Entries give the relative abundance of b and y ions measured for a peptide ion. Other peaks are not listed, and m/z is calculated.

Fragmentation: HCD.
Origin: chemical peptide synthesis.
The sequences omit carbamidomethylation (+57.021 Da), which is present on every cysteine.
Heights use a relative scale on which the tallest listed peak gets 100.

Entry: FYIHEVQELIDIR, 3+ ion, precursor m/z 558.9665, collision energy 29
175.119 9 y1
258.661 5 y4++
281.145 1 b4++
288.203 100 y2
311.139 8 b2
315.203 3 y5++
345.666 4 b5++
395.200 3 b6++
403.230 44 y3
424.223 1 b3
443.753 1 y7++
459.229 10 b7++
516.314 63 y4
523.751 11 b8++
561.282 6 b4
580.293 1 b9++
626.338 11 y10++
629.398 37 y5
682.880 10 y11++
690.325 21 b5
758.441 37 y6
764.412 8 y12++
789.393 27 b6
886.499 8 y7
917.452 17 b7
985.568 4 y8
1046.494 36 b8
1114.610 7 y9
1159.578 6 b9
1251.669 1 y10

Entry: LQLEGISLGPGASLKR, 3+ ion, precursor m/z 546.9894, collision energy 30
175.119 11 y1
242.150 72 b2
303.214 3 y2
355.234 10 b3
364.724 30 y7++
393.235 23 y8++
449.777 10 y9++
484.277 7 b4
493.293 27 y10++
503.330 6 y4
549.835 8 y11++
574.367 4 y5
578.346 36 y12++
631.389 9 y6
642.867 34 y13++
699.409 100 y14++
728.441 35 y7
741.414 5 b7
763.438 11 y15++
785.463 50 y8
898.547 12 y9
985.579 24 y10
1155.684 3 y12

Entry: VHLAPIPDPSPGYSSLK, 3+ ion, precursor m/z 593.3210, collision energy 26
237.135 20 b2
259.658 6 b5++
350.219 18 b3
376.203 53 y7++
421.256 52 b4
468.245 67 y9++
514.282 8 b10++
518.309 20 b5
574.285 53 y11++
631.393 100 b6
654.346 12 y6
751.398 81 y7
838.430 15 y8
843.472 46 b8
935.483 72 y9
1027.557 10 b10
1050.510 12 y10
1147.563 11 y11

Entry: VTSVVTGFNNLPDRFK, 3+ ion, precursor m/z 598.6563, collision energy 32
147.113 5 y1
201.123 50 b2
225.645 1 y3++
288.155 11 b3
294.181 4 y2
331.685 4 y5++
387.224 11 b4
388.227 4 y6++
445.248 1 y7++
450.282 19 y3
486.292 1 b5
502.270 4 y8++
565.309 4 y4
575.804 7 y9++
604.315 22 y10++
644.361 8 b7
654.838 59 y11++
662.362 100 y5
704.373 58 y12++
753.907 14 y13++
775.446 14 y6
797.423 47 y14++
847.947 19 y15++
889.489 14 y7
1003.532 17 y8
1019.516 1 b10
1150.600 7 y9
1207.622 19 y10
1308.670 21 y11
1407.738 6 y12